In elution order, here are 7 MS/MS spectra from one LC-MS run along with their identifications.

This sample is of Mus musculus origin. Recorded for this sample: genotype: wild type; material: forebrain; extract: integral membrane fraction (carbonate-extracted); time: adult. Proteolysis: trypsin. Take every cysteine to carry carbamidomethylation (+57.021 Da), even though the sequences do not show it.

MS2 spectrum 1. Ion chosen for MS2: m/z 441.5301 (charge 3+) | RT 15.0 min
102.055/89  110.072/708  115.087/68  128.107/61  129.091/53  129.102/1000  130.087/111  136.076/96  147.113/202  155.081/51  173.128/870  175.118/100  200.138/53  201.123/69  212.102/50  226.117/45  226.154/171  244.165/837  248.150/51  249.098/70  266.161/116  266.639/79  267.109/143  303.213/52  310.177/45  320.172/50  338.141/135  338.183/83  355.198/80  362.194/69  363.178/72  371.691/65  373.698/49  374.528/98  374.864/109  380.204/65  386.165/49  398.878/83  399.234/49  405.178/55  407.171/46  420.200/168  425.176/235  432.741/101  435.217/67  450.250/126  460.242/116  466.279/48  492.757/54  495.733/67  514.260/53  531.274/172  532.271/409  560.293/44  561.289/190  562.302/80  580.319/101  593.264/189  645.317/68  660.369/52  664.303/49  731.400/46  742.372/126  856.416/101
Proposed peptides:
1. M(+15.99)GQHYEEEKR (high, 90%)
Modifications: oxidation on M1
Cleavages seen: 4 of 9
Explained peaks: 110.072 -> immonium H, 561.289 -> y4, 420.200 -> p-CH4SO 3+, 175.118 -> y1, 136.076 -> immonium Y, 102.055 -> immonium E, 495.733 -> y7 2+, 303.213 -> y2

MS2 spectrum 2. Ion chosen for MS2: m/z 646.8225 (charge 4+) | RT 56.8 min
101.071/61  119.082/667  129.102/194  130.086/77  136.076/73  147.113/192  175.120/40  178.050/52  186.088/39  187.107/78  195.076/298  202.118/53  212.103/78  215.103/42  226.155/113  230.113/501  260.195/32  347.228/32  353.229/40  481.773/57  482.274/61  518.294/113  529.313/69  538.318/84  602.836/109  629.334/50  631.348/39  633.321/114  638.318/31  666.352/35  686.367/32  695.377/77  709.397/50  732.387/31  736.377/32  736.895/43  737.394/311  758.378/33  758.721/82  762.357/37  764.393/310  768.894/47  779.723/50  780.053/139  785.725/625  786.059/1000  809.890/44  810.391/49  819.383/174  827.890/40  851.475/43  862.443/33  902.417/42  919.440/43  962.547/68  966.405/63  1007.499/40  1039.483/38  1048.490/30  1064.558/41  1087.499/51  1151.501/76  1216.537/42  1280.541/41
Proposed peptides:
1. TQPVREPSAPKLEGQM(+15.99)GEDGNSIK (very high, 99%)
Modifications: oxidation on M16
Cleavages seen: 11 of 23
Explained peaks: 786.059 -> y22 3+ iso1, 785.725 -> y22 3+, 230.113 -> b2, 737.394 -> b14-NH3 2+, 129.102 -> y1-H2O, 147.113 -> y1, 819.383 -> y8, 633.321 -> y6, 518.294 -> y5, 212.103 -> b2-H2O, 130.086 -> y1-NH3, 1151.501 -> y11, 101.071 -> immonium Q, 482.274 -> internal PVRE, 202.118 -> a2, 1087.499 -> y11-CH4SO, 810.391 -> y15 2+ iso1, 809.890 -> y15 2+, 736.895 -> b14-H2O 2+, 1216.537 -> y12-CH4SO, 902.417 -> y9-CH4SO, 1280.541 -> y12, 353.229 -> internal PVR, 762.357 -> y7, 666.352 -> internal PVREPS, 347.228 -> y3, 260.195 -> y2

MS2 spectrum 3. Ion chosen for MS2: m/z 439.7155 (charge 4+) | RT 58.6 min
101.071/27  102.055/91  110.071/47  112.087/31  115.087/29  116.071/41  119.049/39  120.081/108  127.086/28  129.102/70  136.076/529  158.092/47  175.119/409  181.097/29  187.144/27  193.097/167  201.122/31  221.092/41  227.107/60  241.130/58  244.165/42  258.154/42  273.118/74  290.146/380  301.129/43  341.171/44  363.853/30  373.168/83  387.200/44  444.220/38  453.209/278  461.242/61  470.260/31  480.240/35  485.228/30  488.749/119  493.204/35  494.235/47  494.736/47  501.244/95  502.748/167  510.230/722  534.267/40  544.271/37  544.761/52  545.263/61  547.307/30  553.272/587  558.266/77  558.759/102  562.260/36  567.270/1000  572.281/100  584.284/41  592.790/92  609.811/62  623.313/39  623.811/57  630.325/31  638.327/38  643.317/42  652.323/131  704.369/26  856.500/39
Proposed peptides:
1. TREGQFREELGYDR (very high, 99%)
Modifications: none
Cleavages seen: 10 of 13
Explained peaks: 567.270 -> b9 2+, 510.230 -> y4, 136.076 -> immonium Y, 175.119 -> y1, 290.146 -> y2, 453.209 -> y3, 193.097 -> internal GY-CO, 502.748 -> b8 2+, 652.323 -> b11 2+, 120.081 -> immonium F, 558.759 -> b9-NH3 2+, 572.281 -> b5, 592.790 -> y9 2+, 102.055 -> immonium E, 558.266 -> b9-H2O 2+, 273.118 -> y2-NH3, 227.107 -> y3 2+, 241.130 -> b2-NH3, 623.811 -> b10 2+, 494.736 -> b8-NH3 2+ iso1, 494.235 -> b8-NH3 2+, 158.092 -> y1-NH3, 387.200 -> b3, 643.317 -> b11-H2O 2+, 258.154 -> b2, 221.092 -> internal GY, 623.313 -> y5, 444.220 -> b4, 562.260 -> internal FREE, 493.204 -> y4-NH3, 112.087 -> immonium R-NH3, 101.071 -> immonium Q

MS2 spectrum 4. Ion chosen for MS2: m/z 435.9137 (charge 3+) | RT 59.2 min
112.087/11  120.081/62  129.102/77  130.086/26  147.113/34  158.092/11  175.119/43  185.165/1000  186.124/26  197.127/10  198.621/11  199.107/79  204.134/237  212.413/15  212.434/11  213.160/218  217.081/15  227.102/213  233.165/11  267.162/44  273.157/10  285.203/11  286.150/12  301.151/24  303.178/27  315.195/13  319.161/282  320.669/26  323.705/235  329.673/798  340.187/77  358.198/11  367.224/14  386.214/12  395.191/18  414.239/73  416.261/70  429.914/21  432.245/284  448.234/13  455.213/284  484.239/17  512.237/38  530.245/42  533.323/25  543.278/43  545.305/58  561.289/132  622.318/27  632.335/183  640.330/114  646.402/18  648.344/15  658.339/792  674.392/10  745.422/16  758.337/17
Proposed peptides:
1. RKEFLSELQR (high, 90%)
Modifications: none
Cleavages seen: 7 of 9
Explained peaks: 632.335 -> y5, 416.261 -> y3, 120.081 -> immonium F, 545.305 -> y4, 175.119 -> y1, 303.178 -> y2, 429.914 -> p-H2O 3+, 646.402 -> a5, 745.422 -> y6, 286.150 -> y2-NH3, 285.203 -> b2, 158.092 -> y1-NH3, 198.621 -> b3-H2O 2+, 112.087 -> immonium R-NH3, 674.392 -> b5, 273.157 -> y4 2+

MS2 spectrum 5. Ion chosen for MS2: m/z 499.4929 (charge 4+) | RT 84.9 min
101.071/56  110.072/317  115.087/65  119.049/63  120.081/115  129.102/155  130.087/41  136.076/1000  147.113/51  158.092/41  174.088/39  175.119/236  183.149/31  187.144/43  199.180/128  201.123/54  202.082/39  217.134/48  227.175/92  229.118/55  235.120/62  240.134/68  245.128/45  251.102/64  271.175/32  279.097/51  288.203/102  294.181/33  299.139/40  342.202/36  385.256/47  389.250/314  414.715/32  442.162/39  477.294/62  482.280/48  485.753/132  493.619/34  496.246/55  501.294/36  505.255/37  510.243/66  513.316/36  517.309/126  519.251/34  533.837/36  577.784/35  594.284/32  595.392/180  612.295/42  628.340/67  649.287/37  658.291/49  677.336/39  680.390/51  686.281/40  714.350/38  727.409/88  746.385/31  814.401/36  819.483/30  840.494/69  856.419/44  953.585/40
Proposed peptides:
1. EKEKDPFYYDYQTLR (high, 90%)
Modifications: none
Cleavages seen: 6 of 14
Explained peaks: 136.076 -> immonium Y, 389.250 -> y3, 175.119 -> y1, 517.309 -> y4, 120.081 -> immonium F, 288.203 -> y2, 240.134 -> b2-H2O, 510.243 -> b8-H2O 2+, 251.102 -> internal YD-CO, 101.071 -> immonium Q, 279.097 -> internal YD, 658.291 -> b10 2+, 217.134 -> internal PF-CO, 245.128 -> internal PF, 856.419 -> b7-H2O, 612.295 -> b5-H2O, 158.092 -> y1-NH3, 686.281 -> internal PFYYD, 442.162 -> internal YYD, 649.287 -> b10-H2O 2+, 519.251 -> b8 2+, 271.175 -> y2-NH3
Further peaks fit a co-eluting peptide: NSDLLLLVDTHKK, charge 3, m/z 499.29; its peaks: 147.113 -> y1, 202.082 -> b2, 513.316 -> y4, 628.340 -> y5, 727.409 -> y6, 840.494 -> y7

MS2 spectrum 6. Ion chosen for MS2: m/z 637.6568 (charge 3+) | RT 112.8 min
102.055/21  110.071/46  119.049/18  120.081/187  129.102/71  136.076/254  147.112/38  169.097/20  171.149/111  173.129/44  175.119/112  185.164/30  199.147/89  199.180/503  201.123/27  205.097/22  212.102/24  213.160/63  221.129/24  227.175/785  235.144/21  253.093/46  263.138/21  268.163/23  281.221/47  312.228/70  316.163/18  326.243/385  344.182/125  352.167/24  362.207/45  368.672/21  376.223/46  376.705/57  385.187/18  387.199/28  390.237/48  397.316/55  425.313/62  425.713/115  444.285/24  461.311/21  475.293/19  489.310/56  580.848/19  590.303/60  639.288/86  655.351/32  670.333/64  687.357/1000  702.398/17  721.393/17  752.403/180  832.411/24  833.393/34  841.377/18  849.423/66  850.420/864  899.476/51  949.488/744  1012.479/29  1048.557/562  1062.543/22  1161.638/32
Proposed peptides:
1. DHPAFAPLYFPTELHR (very high, 99%)
Modifications: none
Cleavages seen: 8 of 15
Explained peaks: 136.076 -> immonium Y, 120.081 -> immonium F, 752.403 -> y6, 175.119 -> y1, 639.288 -> b6, 849.423 -> b8, 376.705 -> y6 2+, 899.476 -> y7, 110.071 -> immonium H, 253.093 -> b2, 655.351 -> y5, 1012.479 -> b9, 1062.543 -> y8, 368.672 -> b7 2+, 102.055 -> immonium E
Further peaks fit a co-eluting peptide: LLVVYPWTQR, charge 2, m/z 637.87; its peaks: 227.175 -> b2, 326.243 -> b3, 425.313 -> b4, 590.303 -> y4, 687.357 -> y5, 850.420 -> y6, 949.488 -> y7, 1048.557 -> y8, 1161.638 -> y9

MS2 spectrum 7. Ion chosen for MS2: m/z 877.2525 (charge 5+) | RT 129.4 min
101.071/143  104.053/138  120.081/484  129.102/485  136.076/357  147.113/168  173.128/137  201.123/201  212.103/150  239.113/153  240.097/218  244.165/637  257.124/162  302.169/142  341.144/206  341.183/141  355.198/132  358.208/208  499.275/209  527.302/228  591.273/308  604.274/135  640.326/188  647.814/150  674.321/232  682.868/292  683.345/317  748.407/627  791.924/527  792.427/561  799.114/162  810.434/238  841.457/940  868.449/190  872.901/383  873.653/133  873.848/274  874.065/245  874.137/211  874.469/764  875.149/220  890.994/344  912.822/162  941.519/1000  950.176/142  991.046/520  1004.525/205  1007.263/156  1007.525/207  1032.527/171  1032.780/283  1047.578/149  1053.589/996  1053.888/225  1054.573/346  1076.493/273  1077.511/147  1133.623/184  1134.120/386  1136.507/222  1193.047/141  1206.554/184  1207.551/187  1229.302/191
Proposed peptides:
1. QQTPDKPSPNMFYIDPEKGDIVTVVSPALLDRETLENPK (high, 90%)
Modifications: none
Cleavages seen: 15 of 38
Explained peaks: 941.519 -> y17 2+, 841.457 -> y15 2+, 244.165 -> y2, 748.407 -> y13 2+, 792.427 -> y14 2+ iso1, 791.924 -> y14 2+, 991.046 -> y18 2+, 129.102 -> y1-H2O, 120.081 -> immonium F, 1134.120 -> y21 2+ iso1, 872.901 -> b15-H2O 2+, 136.076 -> immonium Y, 890.994 -> y16 2+, 873.848 -> p-NH3 5+, 1076.493 -> b10-NH3, 1136.507 -> b20-NH3 2+, 240.097 -> b2-NH3, 874.137 -> y24 3+, 499.275 -> y13 3+, 358.208 -> y3, 341.144 -> b3-NH3, 1004.525 -> y27 3+, 201.123 -> internal VT, 640.326 -> internal PEKGDI, 1207.551 -> b11-NH3, 1206.554 -> b11-H2O, 1133.623 -> y21 2+, 147.113 -> y1, 257.124 -> b2, 239.113 -> b2-H2O, 212.103 -> internal PN, 1047.578 -> y19 2+, 101.071 -> a1, 950.176 -> y26 3+, 1193.047 -> b21-NH3 2+, 341.183 -> y3-NH3, 104.053 -> immonium M, 173.128 -> internal VT-CO, 604.274 -> b11-NH3 2+, 873.653 -> p-H2O 5+, 355.198 -> internal PEK